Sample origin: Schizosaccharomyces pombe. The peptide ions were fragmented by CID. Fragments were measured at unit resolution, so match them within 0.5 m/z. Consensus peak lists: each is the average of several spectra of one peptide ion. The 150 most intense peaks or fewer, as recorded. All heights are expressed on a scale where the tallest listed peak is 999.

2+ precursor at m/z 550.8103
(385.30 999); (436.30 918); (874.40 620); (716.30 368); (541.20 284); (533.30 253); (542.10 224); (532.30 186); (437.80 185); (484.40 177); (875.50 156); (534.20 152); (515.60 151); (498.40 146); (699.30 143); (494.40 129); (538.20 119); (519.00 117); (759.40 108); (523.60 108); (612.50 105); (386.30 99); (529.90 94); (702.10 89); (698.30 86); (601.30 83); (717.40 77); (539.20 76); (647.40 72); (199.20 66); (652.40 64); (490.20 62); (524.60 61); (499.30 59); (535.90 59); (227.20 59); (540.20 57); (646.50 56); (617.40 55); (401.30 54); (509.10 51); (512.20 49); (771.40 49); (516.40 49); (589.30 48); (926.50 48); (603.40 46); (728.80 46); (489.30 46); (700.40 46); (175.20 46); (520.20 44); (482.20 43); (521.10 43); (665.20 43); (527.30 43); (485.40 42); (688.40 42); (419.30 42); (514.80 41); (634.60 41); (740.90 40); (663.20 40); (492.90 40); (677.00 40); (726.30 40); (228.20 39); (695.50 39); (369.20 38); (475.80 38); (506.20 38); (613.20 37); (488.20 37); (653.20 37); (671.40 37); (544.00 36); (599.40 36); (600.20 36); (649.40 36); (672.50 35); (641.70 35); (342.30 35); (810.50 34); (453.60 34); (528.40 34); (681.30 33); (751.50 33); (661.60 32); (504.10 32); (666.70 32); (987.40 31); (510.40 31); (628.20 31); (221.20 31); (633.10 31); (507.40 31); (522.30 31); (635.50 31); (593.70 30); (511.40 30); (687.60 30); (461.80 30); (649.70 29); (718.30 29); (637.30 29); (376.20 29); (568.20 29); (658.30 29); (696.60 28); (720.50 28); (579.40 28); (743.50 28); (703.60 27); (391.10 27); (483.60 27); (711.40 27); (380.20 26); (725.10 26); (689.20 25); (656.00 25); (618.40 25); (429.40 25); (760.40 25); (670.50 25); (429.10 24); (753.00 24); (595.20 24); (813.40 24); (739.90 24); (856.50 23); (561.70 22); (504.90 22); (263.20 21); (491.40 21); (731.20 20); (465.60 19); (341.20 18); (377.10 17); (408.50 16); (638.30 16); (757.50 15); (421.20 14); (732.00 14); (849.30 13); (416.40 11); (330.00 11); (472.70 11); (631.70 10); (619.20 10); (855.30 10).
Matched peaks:
175.20: y1
199.20: a2
227.20: b2
342.30: b3
385.30: y3
386.30: y3 M+1
437.80: y7++
484.40: y4
485.40: y4 M+1
489.30: b4
494.40: y8++
612.50: y5
617.40: b5
618.40: b5 M+1
698.30: b6-H2O
699.30: b6-NH3
700.40: b6-NH3 M+1
716.30: b6
717.40: b6 M+1
759.40: y6
760.40: y6 M+1
813.40: b7
874.40: y7
875.50: y7 M+1
926.50: b8
Best candidate: ILDM(ox)QVPLR
Confidence: 99%
Mods: oxidation on M4; Formula: C48H85N13O14S; Calculated mass: 1099.6060 Da; Share of listed intensity explained: 36%; Bond coverage: 8 of 8; Species: Schizosaccharomyces pombe; Order not fixed by the main ion series: none